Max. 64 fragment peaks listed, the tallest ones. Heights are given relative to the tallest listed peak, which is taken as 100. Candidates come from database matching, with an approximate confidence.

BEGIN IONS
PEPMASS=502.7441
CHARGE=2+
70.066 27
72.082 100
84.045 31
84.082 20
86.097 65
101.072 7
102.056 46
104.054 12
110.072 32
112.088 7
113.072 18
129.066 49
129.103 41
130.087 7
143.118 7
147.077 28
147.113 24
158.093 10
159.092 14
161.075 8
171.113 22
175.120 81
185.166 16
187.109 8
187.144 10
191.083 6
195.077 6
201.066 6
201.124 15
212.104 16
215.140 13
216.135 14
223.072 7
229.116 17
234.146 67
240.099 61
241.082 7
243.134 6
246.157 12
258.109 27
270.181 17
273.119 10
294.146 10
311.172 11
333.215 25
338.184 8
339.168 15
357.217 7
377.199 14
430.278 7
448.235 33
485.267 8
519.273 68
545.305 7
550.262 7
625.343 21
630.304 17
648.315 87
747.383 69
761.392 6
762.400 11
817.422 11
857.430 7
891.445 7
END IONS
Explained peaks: y1 +R (175.12), y2 +A (246.16), y3 +M (377.20), y4 +A (448.24), y5 +A (519.27), y6 +E (648.32), y7 +V (747.38), b2 +EQ (258.11), y1-NH3 (158.09), y6-H2O (630.30), y8-H2O (857.43), b2-H2O (240.10), b2-NH3 (241.08), b3-H2O (339.17), a1 (102.06), imm V (72.08), imm E-H2O (84.05), imm Q (101.07), imm M (104.05), imm R-NH3 (112.09)
Match: EQVEAAMAR 99%
Elemental formula: C40H69N13O15S
Calculated monoisotopic mass: 1003.4757 Da
Precursor mass error: -2.0 ppm
Share of listed intensity explained: 49%
Bonds covered: 7 of 8
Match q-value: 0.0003
From protein: SPFH domain / Band 7 family protein (SRIMR7_26010, A0ABY3Z5P4)
Protein positions: 416-424
Observed mass: 1003.474 Da

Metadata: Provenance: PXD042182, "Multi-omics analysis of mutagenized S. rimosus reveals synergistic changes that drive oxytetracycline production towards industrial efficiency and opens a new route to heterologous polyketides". The sample derives from Streptomyces rimosus subsp. rimosus. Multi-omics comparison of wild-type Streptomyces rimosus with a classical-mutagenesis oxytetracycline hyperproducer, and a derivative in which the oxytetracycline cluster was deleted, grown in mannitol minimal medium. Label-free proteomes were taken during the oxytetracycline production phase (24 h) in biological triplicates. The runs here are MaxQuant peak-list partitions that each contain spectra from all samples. Sample details: material: cells. Protease: trypsin. The peptides were measured on Q Exactive HF. Peaks come from MaxQuant's processed lists, in which most multiply charged fragments are given as 1+.